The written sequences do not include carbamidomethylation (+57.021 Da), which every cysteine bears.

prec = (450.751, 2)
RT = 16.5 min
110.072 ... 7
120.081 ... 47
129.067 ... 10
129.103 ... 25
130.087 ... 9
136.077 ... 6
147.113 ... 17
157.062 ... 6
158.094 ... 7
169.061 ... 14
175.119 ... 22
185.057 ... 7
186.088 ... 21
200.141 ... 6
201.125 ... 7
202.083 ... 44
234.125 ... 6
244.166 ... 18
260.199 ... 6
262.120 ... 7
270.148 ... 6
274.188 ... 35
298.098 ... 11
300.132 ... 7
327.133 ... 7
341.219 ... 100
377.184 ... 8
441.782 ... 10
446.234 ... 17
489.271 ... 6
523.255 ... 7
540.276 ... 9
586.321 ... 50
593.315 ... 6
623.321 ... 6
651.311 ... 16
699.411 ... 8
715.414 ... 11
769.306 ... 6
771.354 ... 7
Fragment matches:
y1 147.11
y2 244.17
y3 341.22
y6 715.41
b2 186.09
b3 300.13
y1-H2O 129.10
y1-NH3 130.09
b2-NH3 169.06
a2 158.09
internal-NF-CO 234.13
internal-NF 262.12
imm. F 120.08
Proposed peptides:
1. GQNFIPPK	secure
Modified residues: none; Calculated mass: 899.4865 Da; Termini: one end was not made by the enzyme

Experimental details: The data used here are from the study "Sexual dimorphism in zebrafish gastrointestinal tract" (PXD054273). Source organism: Danio rerio. The sample: material: gastrointestinal tract. The digestion used trypsin. For these measurements the instrument was Q Exactive HF and fragmentation was done by HCD.